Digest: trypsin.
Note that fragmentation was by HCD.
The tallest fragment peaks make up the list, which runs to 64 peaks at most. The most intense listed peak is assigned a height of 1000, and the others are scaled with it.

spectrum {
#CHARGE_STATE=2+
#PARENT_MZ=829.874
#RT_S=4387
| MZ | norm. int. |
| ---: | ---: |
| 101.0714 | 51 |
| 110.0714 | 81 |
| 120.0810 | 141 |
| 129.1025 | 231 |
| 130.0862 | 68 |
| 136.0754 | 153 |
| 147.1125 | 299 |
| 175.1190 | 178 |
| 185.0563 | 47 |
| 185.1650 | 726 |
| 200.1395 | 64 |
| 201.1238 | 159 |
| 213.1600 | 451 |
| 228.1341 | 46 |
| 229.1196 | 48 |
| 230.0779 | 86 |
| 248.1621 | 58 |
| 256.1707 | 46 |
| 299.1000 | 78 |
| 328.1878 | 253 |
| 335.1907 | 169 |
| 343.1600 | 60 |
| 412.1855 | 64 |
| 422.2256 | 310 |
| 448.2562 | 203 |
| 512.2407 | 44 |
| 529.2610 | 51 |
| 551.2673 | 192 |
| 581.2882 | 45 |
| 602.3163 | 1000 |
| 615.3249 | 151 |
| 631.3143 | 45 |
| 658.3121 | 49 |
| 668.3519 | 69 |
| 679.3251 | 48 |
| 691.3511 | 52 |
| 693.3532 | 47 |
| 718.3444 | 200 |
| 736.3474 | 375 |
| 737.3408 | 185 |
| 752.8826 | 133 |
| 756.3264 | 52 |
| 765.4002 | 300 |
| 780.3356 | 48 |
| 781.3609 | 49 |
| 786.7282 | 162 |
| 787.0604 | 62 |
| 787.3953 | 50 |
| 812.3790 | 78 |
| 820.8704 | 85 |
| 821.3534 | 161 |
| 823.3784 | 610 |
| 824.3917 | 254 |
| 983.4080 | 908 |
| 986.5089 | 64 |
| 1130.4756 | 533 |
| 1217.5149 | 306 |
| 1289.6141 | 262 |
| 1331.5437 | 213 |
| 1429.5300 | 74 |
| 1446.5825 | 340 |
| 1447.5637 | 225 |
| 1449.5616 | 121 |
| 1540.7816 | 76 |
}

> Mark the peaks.
y1	147.1125
y2	248.1621
y3	335.1907
y4	422.2256
y5	551.2673
y6	679.3251
y7	736.3474
y8	823.3784
y9	983.4080
y10	1130.4756
y11	1217.5149
y12	1331.5437
y13	1446.5825
y14^2+	780.3356
b2	213.1600
b3	328.1878
b5	529.2610
y1-H2O	129.1025
y1-NH3	130.0862
y7-H2O	718.3444
b5-NH3	512.2407
b6-H2O	658.3121
a2	185.1650
prec-H2O^2+	820.8704
prec-NH3^2+	821.3534
LD-CO internal	201.1238
LD internal	229.1196
DN internal	230.0779
LDN internal	343.1600
immonium Q	101.0714
immonium F	120.0810

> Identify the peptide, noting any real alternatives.
#1 VLDNSFC[Carbamidomethyl]SGQESSTK - 99%

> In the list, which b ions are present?
b2, b3 and b5.

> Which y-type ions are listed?
y1, y2, y3, y4, y5, y6, y7, y8, y9, y10, y11, y12, y13 and y14.

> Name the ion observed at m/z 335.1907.
For m/z 335.1907, the assignment is y3: the last 3 residues (STK), charge 1+.

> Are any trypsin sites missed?
None.